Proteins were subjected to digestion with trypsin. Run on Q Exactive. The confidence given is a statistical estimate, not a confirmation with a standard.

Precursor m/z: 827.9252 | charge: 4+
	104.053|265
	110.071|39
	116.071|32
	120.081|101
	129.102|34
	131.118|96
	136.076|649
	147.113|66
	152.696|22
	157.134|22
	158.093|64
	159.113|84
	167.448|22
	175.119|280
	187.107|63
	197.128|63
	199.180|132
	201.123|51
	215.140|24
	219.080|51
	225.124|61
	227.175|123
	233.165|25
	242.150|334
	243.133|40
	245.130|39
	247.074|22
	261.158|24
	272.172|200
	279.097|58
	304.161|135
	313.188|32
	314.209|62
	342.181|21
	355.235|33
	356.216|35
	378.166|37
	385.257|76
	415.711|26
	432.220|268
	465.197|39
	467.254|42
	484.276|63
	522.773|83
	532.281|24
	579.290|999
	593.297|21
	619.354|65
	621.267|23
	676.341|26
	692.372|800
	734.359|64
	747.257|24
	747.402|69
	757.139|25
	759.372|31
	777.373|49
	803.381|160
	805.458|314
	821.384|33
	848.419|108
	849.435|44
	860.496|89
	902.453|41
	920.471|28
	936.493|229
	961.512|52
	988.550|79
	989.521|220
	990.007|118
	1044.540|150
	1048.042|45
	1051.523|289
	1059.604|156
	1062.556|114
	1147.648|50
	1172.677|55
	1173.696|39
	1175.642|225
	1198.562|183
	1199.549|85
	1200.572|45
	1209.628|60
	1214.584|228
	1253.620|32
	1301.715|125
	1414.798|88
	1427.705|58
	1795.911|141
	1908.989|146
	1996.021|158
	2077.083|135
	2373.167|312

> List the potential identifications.
LRDAGYTALTLPASHGGGGISVYDMLLFQER, firm

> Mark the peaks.
- y1+, 175.12
- y2+, 304.16
- y3+, 432.22
- y4+, 579.29
- y5+, 692.37
- y6+, 805.46
- y7+, 936.49
- y8+, 1051.52
- y9+, 1214.58
- b6+, 676.34
- b8+, 848.42
- b9+, 961.51
- b10+, 1062.56
- b11+, 1175.64
- b19+, 1795.91
- b20+, 1908.99
- b21+, 1996.02
- b22++, 1048.04
- b24+, 2373.17
- y1-NH3+, 158.09
- b7-H2O+, 759.37
- b8-H2O++, 415.71
- b10-H2O+, 1044.54
- b10-H2O++, 522.77
- b21-H2O++, 989.52
- b21-NH3++, 990.01
- b22-H2O+, 2077.08
- a11+, 1147.65
- int(SV-CO), 159.11
- int(SV), 187.11
- int(LT-H2O), 197.13
- int(LL-CO), 199.18
- int(IS), 201.12
- int(LT), 215.14
- int(DM-CO), 219.08
- int(LL), 227.18
- int(LF-CO), 233.17
- int(ML), 245.13
- int(DM), 247.07
- int(LF), 261.16
- int(YD), 279.10
- int(VYD), 378.17
- int(SVYD), 465.20
- imm. M, 104.05
- imm. H, 110.07
- imm. F, 120.08
- imm. Y, 136.08

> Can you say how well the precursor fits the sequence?
The mass error is +1.7 ppm, as the calculated m/z is 827.9238.

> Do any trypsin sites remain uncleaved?
After R2; 1 in total.